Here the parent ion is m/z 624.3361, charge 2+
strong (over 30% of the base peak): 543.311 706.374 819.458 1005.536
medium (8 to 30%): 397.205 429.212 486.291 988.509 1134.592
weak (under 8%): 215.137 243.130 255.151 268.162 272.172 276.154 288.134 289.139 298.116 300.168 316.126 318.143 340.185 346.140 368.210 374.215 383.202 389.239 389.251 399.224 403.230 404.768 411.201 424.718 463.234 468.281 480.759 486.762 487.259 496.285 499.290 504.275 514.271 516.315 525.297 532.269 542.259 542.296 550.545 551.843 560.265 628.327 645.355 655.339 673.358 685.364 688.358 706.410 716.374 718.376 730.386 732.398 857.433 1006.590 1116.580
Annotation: 276.154 [y2], 389.239 [y3], 486.291 [y4], 543.311 [y5], 706.374 [y6], 819.458 [y7], 1005.536 [y8], 1134.592 [y9], 243.130 [b2], 429.212 [b3], 542.296 [b4], 468.281 [y4-H2O], 525.297 [y5-H2O], 688.358 [y6-H2O], 988.509 [y8-NH3], 1116.580 [y9-H2O], 411.201 [b3-H2O], 215.137 [a2], 268.162 [GPL internal], 288.134 [EW-CO internal], 298.116 [EW-H2O internal], 300.168 [WL internal], 316.126 [EW internal], 318.143 [YGP internal], 340.185 [PLE internal], 397.205 [GPLE internal], 463.234 [WLY internal]
Call: LEWLYGPLEK
Chance of being right: 99%
Modifications: none
Formula: C61H90N12O16
Calculated monoisotopic mass: 1246.6598 Da
Mass error: -1.7 ppm
Stretches of unproven order: E9-K10

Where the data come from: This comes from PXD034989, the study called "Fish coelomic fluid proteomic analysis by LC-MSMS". Digestion of the proteins employed trypsin. Tandem mass spectra were obtained on timsTOF Pro.